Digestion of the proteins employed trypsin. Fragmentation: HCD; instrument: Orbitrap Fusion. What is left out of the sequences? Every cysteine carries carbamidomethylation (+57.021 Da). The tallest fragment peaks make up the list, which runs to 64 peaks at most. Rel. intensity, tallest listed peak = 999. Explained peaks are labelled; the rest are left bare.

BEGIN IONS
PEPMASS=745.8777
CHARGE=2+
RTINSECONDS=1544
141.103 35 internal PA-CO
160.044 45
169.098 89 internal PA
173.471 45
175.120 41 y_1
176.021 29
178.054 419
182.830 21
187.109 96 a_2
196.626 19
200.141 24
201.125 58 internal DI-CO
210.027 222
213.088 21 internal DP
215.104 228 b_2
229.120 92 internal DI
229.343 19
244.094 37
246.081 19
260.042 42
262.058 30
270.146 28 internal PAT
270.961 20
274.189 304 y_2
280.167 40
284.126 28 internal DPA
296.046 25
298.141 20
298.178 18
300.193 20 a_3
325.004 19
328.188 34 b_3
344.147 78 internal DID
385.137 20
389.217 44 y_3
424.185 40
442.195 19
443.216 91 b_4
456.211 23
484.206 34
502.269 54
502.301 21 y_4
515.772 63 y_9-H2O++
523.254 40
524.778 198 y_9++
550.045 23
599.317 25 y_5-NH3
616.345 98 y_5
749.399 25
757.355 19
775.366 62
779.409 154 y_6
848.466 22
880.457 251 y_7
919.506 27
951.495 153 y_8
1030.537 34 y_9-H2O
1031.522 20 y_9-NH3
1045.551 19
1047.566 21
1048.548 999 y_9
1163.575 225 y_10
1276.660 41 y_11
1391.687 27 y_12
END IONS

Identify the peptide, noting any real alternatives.
1) VDIDPATYNIDVR (almost certain)

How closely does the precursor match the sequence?
Error -0.3 ppm vs. calculated m/z 745.8779.

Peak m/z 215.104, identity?
The m/z 215.104 peak is b_2, meaning the first 2 residues (VD), charge 1+.